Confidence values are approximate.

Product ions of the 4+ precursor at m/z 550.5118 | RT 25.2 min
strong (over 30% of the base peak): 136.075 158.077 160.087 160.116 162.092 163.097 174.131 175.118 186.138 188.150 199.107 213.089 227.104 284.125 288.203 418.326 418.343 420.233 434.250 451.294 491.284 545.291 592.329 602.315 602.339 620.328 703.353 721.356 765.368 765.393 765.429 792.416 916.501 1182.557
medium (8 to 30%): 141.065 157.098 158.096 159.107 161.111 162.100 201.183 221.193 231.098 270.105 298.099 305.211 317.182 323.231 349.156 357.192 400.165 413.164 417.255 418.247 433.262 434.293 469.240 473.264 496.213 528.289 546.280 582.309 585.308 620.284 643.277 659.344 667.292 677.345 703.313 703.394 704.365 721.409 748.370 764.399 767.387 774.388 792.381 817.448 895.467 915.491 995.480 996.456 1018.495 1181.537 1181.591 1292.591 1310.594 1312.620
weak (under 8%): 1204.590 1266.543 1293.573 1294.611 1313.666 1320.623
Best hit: (itraq8)-EGETAPEGETEYGQELR
Probability correct: 0.99
Chemical formula: C85[13C]7H143N24[15N]O37; Calculated monoisotopic mass: 2198.0282 Da; Precursor error: -4.6 ppm; Matched intensity: 36%; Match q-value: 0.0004; Organism: Felis catus
Marked peaks:
  136.075 Imm-Y
  158.096 y1-NH3
  175.118 y1
  284.125 int. PEG
  288.203 y2
  305.211 intact tag
  413.164 int. PEGE
  434.250 b1
  473.264 b2-H2O
  491.284 b2
  585.308 y5-NH3
  592.329 a3
  602.315 y5
  620.328 b3
  703.353 b4-H2O
  721.356 b4
  748.370 y6-NH3
  765.393 y6
  774.388 b5-H2O
  792.416 b5
  995.480 y8
  1018.495 b7
  1181.537 y10
  1292.591 y11-H2O
  1293.573 y11-NH3
  1310.594 y11

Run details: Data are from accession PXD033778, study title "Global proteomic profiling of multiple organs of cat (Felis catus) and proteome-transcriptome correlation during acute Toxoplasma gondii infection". The material is from Felis catus. Sample conditions: time: 7 days post-infection. Digestion of the proteins employed trypsin. Acquisition was done on TripleTOF 5600.